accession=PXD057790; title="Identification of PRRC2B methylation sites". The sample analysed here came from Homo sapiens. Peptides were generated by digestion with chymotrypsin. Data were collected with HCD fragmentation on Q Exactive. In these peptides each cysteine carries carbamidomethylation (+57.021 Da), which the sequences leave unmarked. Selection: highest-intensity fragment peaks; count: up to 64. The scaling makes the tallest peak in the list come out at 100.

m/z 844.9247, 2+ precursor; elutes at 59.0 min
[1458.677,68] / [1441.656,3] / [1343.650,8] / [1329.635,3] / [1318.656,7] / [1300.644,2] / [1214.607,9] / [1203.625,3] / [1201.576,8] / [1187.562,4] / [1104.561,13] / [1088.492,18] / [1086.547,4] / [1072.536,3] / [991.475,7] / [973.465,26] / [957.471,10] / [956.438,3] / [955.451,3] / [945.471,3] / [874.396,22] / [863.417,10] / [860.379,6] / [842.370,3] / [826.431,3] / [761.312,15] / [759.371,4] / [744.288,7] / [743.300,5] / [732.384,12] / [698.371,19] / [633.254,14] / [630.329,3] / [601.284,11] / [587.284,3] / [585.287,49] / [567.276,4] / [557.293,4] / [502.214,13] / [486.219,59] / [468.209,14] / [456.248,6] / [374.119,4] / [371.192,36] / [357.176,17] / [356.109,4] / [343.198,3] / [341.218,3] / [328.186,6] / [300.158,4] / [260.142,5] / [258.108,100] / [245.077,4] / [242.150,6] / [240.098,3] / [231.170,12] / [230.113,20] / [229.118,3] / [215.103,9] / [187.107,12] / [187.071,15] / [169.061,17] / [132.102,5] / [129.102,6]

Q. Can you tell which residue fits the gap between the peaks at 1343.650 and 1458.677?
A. Gap 115.027: aspartate (D), residue mass 115.027.

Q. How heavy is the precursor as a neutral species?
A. 1687.835 Da. Working: subtract the proton mass 1.00728 from the m/z, then multiply by 2.

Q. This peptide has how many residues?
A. It has 15 residues.

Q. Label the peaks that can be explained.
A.
132.10 y1+ +L
231.17 y2+ +V
732.38 y6+
863.42 y7+ +M
991.48 y8+ +Q
1104.56 y9+ +L
1203.63 y10+ +V
1318.66 y11+ +D
187.07 b2+ +[+42.0106]-SG
258.11 b3+ +A
371.19 b4+ +L
486.22 b5+ +D
585.29 b6+ +V
698.37 b7+ +L
826.43 b8+ +Q
957.47 b9+ +M
1214.61 b11+ +KE
1343.65 b12+ +E
1458.68 b13+ +D
328.19 y3-H2O+
973.47 y8-H2O+
1086.55 y9-H2O+
1300.64 y11-H2O+
169.06 b2-H2O+
240.10 b3-H2O+
468.21 b5-H2O+
567.28 b6-H2O+
1441.66 b13-NH3+
230.11 a3+
343.20 a4+
557.29 a6+
187.11 int(DV-CO)
215.10 int(DV)
229.12 int(LD)
242.15 int(LQ)
245.08 int(ED)
260.14 int(MK)
341.22 int(VLQ)
356.11 int(EED-H2O)
357.18 int(GALD)
374.12 int(EED)
456.25 int(DVLQ)
502.21 int(KEED)

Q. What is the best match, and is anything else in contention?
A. [+42.0106]-SGALDVLQMKEEDVL, probability 0.99

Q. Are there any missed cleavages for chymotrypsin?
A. 2 left uncut: after L4 and L7.

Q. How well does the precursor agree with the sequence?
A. Since the calculated m/z is 844.9242, the error works out to +0.6 ppm.